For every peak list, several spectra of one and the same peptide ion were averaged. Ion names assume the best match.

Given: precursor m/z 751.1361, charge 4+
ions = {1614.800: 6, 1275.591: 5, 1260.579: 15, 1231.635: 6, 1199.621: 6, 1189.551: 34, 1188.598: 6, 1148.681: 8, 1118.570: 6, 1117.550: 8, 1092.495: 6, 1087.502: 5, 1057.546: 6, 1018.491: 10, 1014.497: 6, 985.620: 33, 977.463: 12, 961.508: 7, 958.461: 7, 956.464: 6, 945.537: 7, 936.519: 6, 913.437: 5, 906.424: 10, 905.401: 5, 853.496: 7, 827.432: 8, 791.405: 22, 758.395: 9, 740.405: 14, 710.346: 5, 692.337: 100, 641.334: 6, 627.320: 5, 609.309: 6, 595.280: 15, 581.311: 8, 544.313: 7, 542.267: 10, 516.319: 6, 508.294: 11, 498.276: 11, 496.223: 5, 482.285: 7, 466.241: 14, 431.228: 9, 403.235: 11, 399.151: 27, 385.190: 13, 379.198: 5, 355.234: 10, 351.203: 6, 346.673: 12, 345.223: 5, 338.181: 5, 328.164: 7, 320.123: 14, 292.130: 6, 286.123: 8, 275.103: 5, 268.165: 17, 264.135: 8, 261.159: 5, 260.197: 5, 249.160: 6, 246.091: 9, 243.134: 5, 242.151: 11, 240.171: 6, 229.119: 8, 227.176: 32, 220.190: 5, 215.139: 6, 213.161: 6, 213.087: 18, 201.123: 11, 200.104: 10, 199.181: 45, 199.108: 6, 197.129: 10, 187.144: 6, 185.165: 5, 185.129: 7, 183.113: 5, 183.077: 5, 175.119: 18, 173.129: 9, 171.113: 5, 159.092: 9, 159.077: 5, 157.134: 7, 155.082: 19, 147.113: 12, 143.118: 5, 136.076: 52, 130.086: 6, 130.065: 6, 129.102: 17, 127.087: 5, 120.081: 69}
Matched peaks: 175.119 y1 +R; 338.181 y2 +Y; 466.241 y3 +Q; 595.280 y4 +E; 692.337 y5 +P; 346.673 y5^2; 791.405 y6 +V; 906.424 y7 +D; 977.463 y8 +A; 1092.495 y9 +D; 1189.551 y10 +P; 1260.579 y11 +A; 227.176 b2 +IL; 641.334 b6; 740.405 b7 +V; 853.496 b8 +L; 936.519 b9-H2O; 199.181 a2; 286.123 internal PGM; 385.190 internal PGMV; 399.151 internal PDAD; 498.276 internal PGMVL; 136.076 immonium Y
Suggested sequence: ILEPGMVLTVEP(ox)GLYIAPDADVPEQYR
Reliability: probable, 90%
Could also be: ILEPGM(ox)VLTVEPGLYIAPDADVPEQYR [outside chance, 10%]
Formula: C136H213N31O43S
Calculated mass: 3000.5154 Da
Matched intensity: 42%
Residues the ladder does not order: E3-M6, T9-I16

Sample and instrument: Taxon: Escherichia coli. These are HCD spectra.